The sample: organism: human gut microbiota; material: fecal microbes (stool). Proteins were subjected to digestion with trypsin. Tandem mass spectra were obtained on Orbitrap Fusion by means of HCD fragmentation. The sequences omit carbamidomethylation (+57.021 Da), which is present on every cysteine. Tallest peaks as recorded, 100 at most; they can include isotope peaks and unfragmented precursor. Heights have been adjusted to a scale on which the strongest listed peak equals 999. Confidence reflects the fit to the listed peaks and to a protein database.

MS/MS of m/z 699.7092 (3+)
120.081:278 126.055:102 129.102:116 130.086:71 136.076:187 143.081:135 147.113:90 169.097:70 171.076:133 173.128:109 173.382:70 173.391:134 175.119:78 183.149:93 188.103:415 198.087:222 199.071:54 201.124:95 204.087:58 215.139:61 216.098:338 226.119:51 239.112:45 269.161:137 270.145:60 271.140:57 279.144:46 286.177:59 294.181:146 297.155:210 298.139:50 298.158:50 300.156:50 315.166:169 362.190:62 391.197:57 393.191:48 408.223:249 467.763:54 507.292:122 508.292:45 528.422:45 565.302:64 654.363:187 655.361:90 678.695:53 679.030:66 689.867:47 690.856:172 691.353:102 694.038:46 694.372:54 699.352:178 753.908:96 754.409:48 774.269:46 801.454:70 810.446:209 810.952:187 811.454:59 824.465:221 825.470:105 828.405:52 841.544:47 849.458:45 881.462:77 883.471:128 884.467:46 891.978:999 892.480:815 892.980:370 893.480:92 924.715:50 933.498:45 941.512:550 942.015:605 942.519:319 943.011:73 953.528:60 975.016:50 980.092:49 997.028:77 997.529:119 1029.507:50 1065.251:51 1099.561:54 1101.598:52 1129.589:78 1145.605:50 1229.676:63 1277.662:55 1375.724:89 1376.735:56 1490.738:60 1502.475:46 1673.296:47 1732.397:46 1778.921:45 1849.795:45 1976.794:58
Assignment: NTVYLRPETAQGIFVNFK
P(correct): 0.99
Other possibilities: none found
Mods: none
Calculated monoisotopic mass: 2096.1055 Da
Matched intensity: 66%
Backbone bonds with an ion: 10 of 17
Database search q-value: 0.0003
Observed mass: 2096.106 Da
Residues the ladder does not order: N1-T2, R6-Q11, G12-I13
Identified fragments: y1 +K at 147.113; y2 +F at 294.181; y3 +N at 408.223; y4 +V at 507.292; y5 +F at 654.363; y7 +GI at 824.465; y13^2+ at 753.908; y14^2+ +L at 810.446; y15^2+ +Y at 891.978; y16^2+ +V at 941.512; b2 +NT at 216.098; b3 +V at 315.166; y1-H2O at 129.102; y1-NH3 at 130.086; y3-NH3 at 391.197; y15-NH3^2+ at 883.471; b2-H2O at 198.087; b2-NH3 at 199.071; b3-H2O at 297.155; b3-NH3 at 298.139; a2 at 188.103; prec-NH3^3+ at 694.038; internal TV-CO at 173.128; internal TV at 201.124; Imm-F at 120.081; Imm-Y at 136.076; b3-H2O M+1 at 298.158; y4 M+1 at 508.292; y5 M+1 at 655.361; prec-NH3^3+ M+1 at 694.372; y13^2+ M+1 at 754.409; y14^2+ M+1 at 810.952; y14^2+ M+2 at 811.454; y7 M+1 at 825.470; y15^2+ M+1 at 892.480; y15^2+ M+2 at 892.980; y15^2+ M+3 at 893.480; y16^2+ M+1 at 942.015; y16^2+ M+2 at 942.519